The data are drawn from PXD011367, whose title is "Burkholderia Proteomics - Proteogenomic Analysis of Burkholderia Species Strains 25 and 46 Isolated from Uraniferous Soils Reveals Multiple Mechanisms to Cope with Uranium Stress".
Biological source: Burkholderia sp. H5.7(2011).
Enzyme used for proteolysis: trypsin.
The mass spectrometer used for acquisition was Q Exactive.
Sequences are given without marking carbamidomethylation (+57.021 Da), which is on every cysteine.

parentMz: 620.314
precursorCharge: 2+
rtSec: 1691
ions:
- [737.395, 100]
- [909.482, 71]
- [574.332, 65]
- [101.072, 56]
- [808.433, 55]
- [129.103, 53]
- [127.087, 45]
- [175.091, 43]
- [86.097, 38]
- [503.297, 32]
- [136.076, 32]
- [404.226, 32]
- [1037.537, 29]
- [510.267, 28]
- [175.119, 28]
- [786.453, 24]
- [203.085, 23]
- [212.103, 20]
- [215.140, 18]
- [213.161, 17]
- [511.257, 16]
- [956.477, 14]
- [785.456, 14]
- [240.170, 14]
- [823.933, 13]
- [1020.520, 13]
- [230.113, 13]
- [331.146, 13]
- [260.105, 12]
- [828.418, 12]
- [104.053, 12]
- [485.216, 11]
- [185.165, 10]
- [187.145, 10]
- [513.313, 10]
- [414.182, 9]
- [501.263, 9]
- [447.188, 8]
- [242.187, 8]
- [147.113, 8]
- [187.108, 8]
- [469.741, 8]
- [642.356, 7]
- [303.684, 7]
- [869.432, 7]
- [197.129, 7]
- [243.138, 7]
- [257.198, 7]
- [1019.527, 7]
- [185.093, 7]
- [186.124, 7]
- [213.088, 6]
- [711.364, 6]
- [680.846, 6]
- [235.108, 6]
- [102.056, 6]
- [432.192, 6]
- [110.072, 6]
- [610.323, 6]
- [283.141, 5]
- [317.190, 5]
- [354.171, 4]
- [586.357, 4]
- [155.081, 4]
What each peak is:
mz,ion
101.07,immonium Q
104.05,immonium M
136.08,immonium Y
175.09,a2
175.12,y1
187.11,internal VS
203.09,b2
212.10,internal QT-H2O
230.11,internal QT
235.11,internal AY
260.11,internal MQ
317.19,y3
331.15,b3
404.23,y4
414.18,b4-H2O
432.19,b4
485.22,b5-H2O
503.30,y5
510.27,y10-H2O²⁺
574.33,y6
737.40,y7
808.43,y8
909.48,y9
1019.53,y10-H2O
1020.52,y10-NH3
1037.54,y10
Top candidate: AMQTAYAVSAAR
Match confidence: near certain, 99%
Next best: nothing close
Mods: none
Calculated mass: 1238.6078 Da
Intensity explained: 62%
Order not fixed by the main ion series: A1-M2